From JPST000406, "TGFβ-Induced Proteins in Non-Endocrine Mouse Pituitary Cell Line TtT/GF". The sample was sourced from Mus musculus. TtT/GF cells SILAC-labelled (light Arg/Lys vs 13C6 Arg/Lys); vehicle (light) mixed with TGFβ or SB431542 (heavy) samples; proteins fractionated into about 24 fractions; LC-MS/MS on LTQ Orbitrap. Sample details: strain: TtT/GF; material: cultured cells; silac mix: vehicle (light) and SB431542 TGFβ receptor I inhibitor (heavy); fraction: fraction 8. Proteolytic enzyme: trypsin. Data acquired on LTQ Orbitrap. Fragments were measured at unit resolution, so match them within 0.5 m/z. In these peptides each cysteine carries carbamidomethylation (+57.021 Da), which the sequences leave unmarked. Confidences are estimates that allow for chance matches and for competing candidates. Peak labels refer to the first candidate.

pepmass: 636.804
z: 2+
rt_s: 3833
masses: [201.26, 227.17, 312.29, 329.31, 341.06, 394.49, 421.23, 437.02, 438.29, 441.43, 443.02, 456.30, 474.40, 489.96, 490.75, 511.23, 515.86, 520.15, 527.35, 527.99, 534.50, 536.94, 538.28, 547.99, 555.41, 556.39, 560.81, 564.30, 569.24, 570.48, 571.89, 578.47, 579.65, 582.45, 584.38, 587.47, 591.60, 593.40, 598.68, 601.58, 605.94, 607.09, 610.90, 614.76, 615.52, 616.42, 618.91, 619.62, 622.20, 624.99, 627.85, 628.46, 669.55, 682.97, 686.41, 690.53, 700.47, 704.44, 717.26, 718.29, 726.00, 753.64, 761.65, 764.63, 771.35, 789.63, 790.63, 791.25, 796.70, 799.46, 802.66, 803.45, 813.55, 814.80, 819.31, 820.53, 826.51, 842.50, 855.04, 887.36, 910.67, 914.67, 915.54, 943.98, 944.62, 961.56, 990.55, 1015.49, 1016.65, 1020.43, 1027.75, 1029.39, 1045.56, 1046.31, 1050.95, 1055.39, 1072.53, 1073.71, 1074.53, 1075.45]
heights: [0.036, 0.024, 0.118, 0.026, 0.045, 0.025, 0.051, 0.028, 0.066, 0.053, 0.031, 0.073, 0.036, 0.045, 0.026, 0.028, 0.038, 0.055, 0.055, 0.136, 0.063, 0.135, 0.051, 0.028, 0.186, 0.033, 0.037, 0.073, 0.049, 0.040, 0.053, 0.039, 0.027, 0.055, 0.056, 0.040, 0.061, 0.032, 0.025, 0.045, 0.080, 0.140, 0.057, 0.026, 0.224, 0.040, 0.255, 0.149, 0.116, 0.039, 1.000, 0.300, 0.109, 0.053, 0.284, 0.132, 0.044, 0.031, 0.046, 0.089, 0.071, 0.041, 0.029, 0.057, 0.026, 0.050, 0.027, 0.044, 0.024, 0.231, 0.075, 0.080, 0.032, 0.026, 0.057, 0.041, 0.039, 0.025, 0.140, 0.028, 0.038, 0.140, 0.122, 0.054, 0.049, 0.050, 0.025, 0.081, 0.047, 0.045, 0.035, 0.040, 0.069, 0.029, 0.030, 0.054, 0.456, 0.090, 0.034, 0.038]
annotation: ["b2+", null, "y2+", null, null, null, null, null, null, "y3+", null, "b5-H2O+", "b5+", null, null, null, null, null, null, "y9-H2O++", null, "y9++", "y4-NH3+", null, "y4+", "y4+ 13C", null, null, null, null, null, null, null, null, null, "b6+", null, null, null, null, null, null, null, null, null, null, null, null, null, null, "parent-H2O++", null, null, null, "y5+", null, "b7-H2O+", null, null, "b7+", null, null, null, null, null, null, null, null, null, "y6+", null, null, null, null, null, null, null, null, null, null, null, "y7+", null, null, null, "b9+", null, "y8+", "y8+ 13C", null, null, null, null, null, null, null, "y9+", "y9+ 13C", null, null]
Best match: SLGTDLMNEMR(+6.02)
Estimated confidence: 99%
Mods: a heavy SILAC label on R11
Chemical formula: C44[13C]6H87N15O19S2
Calculated mass: 1271.5945 Da
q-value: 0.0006
Protein match: Integrin beta-1 (Itgb1, P09055)
Organism: Mus musculus
Observed mass: 1271.593 Da